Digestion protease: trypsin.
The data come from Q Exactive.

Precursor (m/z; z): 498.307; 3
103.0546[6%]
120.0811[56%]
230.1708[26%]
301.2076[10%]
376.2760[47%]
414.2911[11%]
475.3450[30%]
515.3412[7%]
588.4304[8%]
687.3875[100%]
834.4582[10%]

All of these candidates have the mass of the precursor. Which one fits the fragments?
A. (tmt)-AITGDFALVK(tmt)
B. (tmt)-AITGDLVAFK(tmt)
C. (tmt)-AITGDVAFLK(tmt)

Candidate A. b and y ions that find a matching peak: 8 for A, 5 for B and 5 for C.

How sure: 99%
Matched peaks:
120.0811  immonium F
230.1708  whole tag
301.2076  b1
376.2760  y1
414.2911  b2
475.3450  y2
515.3412  b3
588.4304  y3
687.3875  b5
834.4582  b6